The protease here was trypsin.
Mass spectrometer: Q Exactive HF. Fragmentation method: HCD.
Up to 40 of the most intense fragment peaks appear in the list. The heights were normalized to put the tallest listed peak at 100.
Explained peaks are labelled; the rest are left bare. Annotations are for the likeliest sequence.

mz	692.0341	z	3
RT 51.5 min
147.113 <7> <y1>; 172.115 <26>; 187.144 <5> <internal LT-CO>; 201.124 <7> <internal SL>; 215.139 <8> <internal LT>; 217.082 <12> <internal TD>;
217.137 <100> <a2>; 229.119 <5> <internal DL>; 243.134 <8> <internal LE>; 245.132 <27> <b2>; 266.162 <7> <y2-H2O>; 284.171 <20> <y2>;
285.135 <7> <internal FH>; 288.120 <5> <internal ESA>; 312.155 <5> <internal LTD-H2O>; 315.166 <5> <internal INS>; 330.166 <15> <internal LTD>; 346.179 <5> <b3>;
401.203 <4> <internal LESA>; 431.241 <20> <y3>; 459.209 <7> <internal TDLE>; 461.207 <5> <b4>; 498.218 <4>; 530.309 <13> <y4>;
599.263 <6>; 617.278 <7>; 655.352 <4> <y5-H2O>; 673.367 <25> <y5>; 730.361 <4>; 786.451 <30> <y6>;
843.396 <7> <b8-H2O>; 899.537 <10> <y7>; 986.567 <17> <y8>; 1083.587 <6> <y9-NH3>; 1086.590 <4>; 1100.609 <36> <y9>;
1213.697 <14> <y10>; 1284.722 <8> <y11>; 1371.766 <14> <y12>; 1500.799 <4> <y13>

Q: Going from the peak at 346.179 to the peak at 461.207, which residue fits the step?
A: The peaks are 115.028 apart, matching aspartate (D) with residue mass 115.027.

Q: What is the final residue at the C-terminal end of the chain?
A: It is lysine (K).

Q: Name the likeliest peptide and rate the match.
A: MLTDLESAINSLIE[Methyl]VFHK
How sure: 0.90

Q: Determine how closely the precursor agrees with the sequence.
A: The theoretical m/z is 692.0345, which gives an error of -0.6 ppm.

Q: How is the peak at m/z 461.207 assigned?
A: Ion b4 is the peak at m/z 461.207: the first 4 residues (MLTD), charge 1+.

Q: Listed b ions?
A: b2, b3 and b4.

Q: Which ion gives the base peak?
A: The ion a2 gives the peak at m/z 217.137; it corresponds to the first 2 residues (ML), charge 1+, minus CO.